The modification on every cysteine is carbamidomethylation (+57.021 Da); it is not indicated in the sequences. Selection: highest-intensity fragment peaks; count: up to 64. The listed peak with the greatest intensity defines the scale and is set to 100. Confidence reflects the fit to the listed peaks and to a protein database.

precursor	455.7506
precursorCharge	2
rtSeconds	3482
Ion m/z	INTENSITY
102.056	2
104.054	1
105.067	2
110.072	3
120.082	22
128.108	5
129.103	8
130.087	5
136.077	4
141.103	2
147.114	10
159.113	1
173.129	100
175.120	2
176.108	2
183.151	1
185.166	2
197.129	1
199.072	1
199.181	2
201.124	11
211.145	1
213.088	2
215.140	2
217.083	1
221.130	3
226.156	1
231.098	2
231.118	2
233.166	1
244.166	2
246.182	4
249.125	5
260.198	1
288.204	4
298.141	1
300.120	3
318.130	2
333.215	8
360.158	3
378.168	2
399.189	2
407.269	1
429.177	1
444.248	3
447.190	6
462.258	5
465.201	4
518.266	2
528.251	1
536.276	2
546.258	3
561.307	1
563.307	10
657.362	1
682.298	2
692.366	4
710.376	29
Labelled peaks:
y1 +K: 147.114
y2 +V: 246.182
y3 +S: 333.215
y4 +E: 462.258
y5 +T: 563.307
y6 +F: 710.376
b2 +SI: 201.124
y1-18: 129.103
y1-17: 130.087
y4-18: 444.248
y6-18: 692.366
a2: 173.129
ES-18 internal: 199.072
TE-18 internal: 213.088
ES internal: 217.083
FT-28 internal: 221.130
TE internal: 231.098
FT internal: 249.125
TES-18 internal: 300.120
TES internal: 318.130
FTE-18 internal: 360.158
FTE internal: 378.168
FTES internal: 465.201
immonium E: 102.056
immonium F: 120.082
First choice: SIFTESVK
Chance of being right: 99%
Modified residues: none | Formula: C41H67N9O14 | Calculated mass: 909.4807 Da | Precursor error: +6.5 ppm | Explained intensity: 79% | Cleavages seen: 6 of 7 | Source protein: Heat shock protein 60, mitochondrial (HSP60, O74261) | Location: 114-121 | Species: Candida albicans

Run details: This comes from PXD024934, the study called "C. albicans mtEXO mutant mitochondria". The sample was taken from Candida albicans. Sample conditions: material: isolated mitochondria; extract: FASP trypsin digest. Enzyme: trypsin. Spectra were acquired by HCD fragmentation; the instrument was LTQ Orbitrap Elite.